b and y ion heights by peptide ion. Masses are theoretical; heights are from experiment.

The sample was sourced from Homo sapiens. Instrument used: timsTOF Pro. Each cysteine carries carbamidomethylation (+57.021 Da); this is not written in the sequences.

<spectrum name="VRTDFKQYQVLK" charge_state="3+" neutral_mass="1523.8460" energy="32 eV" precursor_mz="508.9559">
<masses>374.211 438.240 472.251 487.324 619.320 633.336 650.387 747.415 778.446 875.473</masses>
<heights>84 1000 757 626 495 962 355 710 477 626</heights>
<ann>"b_6(2+)" "b_7(2+)" "b_4" "y_4" "b_5" "b_10(2+)" "y_5" "b_6" "y_6" "b_7"</ann>
</spectrum>

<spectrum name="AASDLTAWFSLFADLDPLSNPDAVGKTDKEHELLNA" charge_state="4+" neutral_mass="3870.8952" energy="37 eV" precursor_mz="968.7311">
<masses>559.272 559.309 630.309 816.389 925.966 963.457 969.482 1026.024 1050.489 1074.550 1132.064 1163.573 1169.580 1188.606 1281.638 1310.642 1355.172 1455.230 1496.706</masses>
<heights>371 508 573 331 702 653 1000 379 73 790 597 500 476 371 524 363 790 371 581</heights>
<ann>"b_6" "y_5" "b_7" "b_8" "y_17(2+)" "b_9" "y_18(2+)" "y_19(2+)" "b_10" "y_20(2+)" "y_21(2+)" "b_11" "y_10" "y_22(2+)" "y_24(2+)" "b_12" "y_25(2+)" "y_27(2+)" "b_14"</ann>
</spectrum>

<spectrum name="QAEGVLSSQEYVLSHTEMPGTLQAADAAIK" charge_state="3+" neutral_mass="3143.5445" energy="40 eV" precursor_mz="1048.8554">
<masses>485.235 578.322 598.320 827.417 927.475 1029.485 1043.991 1058.584 1155.637 1330.665</masses>
<heights>669 438 735 975 504 446 711 1000 611 686</heights>
<ann>"b_5" "y_12(2+)" "b_6" "y_16(2+)" "y_18(2+)" "b_10" "b_19(2+)" "y_11" "y_12" "y_25(2+)"</ann>
</spectrum>

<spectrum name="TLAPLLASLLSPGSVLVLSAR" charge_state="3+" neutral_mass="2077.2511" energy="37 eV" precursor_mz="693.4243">
<masses>446.272 496.313 499.803 658.425 757.493 844.525 901.547 998.599 1085.631 1469.869</masses>
<heights>667 847 389 375 292 597 972 1000 778 750</heights>
<ann>"y_4" "b_5" "y_10(2+)" "y_6" "y_7" "y_8" "y_9" "y_10" "y_11" "y_15"</ann>
</spectrum>

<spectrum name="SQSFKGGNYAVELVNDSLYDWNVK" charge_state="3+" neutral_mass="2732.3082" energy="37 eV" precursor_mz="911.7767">
<masses>360.224 485.225 546.303 570.272 634.799 635.315 661.330 676.828 691.341 740.875 797.891 797.897 806.379 824.394 855.410 937.478 955.468 969.442 1024.510 1037.000 1040.480 1139.537 1139.548 1187.553 1253.580 1268.591 1352.648 1465.732 1480.743 1594.775 1594.786 1693.843</masses>
<heights>647 359 131 830 1000 431 477 582 307 582 497 516 379 458 418 320 301 327 327 556 59 242 588 412 582 137 118 196 425 399 209 274</heights>
<ann>"y_3" "b_9(2+)" "y_4" "y_9(2+)" "b_12(2+)" "b_6" "y_5" "y_11(2+)" "b_13(2+)" "b_14(2+)" "y_13(2+)" "b_15(2+)" "b_8" "y_6" "b_16(2+)" "y_7" "b_18(2+)" "b_9" "y_8" "b_19(2+)" "b_10" "y_9" "b_11" "b_21(2+)" "y_10" "b_12" "y_11" "y_12" "b_14" "y_13" "b_15" "y_14"</ann>
</spectrum>

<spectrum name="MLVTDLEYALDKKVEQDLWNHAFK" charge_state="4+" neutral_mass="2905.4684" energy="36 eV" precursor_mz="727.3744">
<masses>344.200 365.218 502.277 616.320 757.891 802.399 802.401 879.452 915.484 935.994 971.513 1030.510 1053.044 1053.045 1117.566 1158.569 1174.108 1231.621 1282.145 1287.612 1514.775 1619.871</masses>
<heights>876 781 839 825 1000 657 336 577 591 723 649 438 584 803 511 343 66 489 66 467 277 73</heights>
<ann>"b_3" "y_3" "y_4" "y_5" "y_12(2+)" "y_6" "b_7" "y_14(2+)" "y_7" "y_15(2+)" "y_16(2+)" "y_8" "y_17(2+)" "b_18(2+)" "y_18(2+)" "y_9" "y_19(2+)" "y_20(2+)" "y_21(2+)" "y_10" "y_12" "b_14"</ann>
</spectrum>

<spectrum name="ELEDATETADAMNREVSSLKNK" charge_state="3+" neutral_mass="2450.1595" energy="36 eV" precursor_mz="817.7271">
<masses>487.203 558.241 746.383 781.901 832.425 896.947 947.470 982.989 1040.502 1096.013 1105.024</masses>
<heights>452 428 958 137 423 601 744 1000 554 345 447</heights>
<ann>"b_4" "b_5" "y_13(2+)" "y_14(2+)" "y_15(2+)" "y_16(2+)" "y_17(2+)" "y_18(2+)" "y_19(2+)" "b_20(2+)" "y_20(2+)"</ann>
</spectrum>

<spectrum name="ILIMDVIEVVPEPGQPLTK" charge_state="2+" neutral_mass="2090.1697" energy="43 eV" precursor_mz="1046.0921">
<masses>340.259 458.297 471.300 586.327 586.356 685.395 740.430 798.479 927.522 966.525 1026.590 1065.594 1125.659 1164.662 1293.705 1351.754 1406.789</masses>
<heights>574 459 493 622 608 771 487 176 527 1000 291 723 615 61 358 169 284</heights>
<ann>"b_3" "y_4" "b_4" "b_5" "y_5" "b_6" "y_7" "b_7" "b_8" "y_9" "b_9" "y_10" "b_10" "y_11" "y_12" "b_12" "y_13"</ann>
</spectrum>

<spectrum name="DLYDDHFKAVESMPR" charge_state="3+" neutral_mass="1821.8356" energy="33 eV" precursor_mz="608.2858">
<masses>490.244 507.209 601.311 619.287 622.235 658.824 716.338 718.355 789.392 797.870 906.363 917.487 1105.495</masses>
<heights>514 844 1000 504 514 945 413 707 440 679 404 771 542</heights>
<ann>"y_4" "b_4" "y_10(2+)" "y_5" "b_5" "y_11(2+)" "y_12(2+)" "y_6" "y_7" "y_13(2+)" "b_7" "y_8" "b_9"</ann>
</spectrum>